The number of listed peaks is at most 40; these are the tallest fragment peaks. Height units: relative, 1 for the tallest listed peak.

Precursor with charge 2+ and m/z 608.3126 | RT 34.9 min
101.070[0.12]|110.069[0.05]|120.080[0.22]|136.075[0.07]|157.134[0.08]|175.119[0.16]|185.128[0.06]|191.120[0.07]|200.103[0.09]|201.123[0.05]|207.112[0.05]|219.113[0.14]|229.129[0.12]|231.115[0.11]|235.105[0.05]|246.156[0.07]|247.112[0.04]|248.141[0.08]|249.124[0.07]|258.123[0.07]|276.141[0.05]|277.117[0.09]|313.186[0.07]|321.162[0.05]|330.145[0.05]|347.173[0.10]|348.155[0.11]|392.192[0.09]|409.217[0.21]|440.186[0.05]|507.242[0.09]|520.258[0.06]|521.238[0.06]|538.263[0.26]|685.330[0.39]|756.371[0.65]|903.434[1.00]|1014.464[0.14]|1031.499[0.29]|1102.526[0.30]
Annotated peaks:
y1 +R	175.119
y2 +A	246.156
y3 +Y	409.217
y4 +E	538.263
y5 +F	685.330
y6 +A	756.371
y7 +F	903.434
y8 +Q	1031.499
y9 +A	1102.526
b2 +IA	185.128
b3 +Q	313.186
y2-17	229.129
y3-17	392.192
y4-18	520.258
y4-17	521.238
y8-17	1014.464
y8-18(2+)	507.242
a2	157.134
FA-28 internal	191.120
AQ internal	200.103
FA internal	219.113
FE-28 internal	249.124
FE internal	277.117
AFE-18 internal	330.145
AQF internal	347.173
AFE internal	348.155
immonium Q	101.070
immonium F	120.080
immonium Y	136.075
Peptide: IAQFAFEYAR, 99%
Chemical formula: C58H82N14O15
Precursor error: +1.8 ppm
Intensity explained: 89%
Cleavages seen: 9 of 9

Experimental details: Derived from Oryctolagus cuniculus cuniculus. Sample details: strain: paternal line R; material: spermatozoa. The peptides result from digestion with trypsin. MS used: TripleTOF 5600.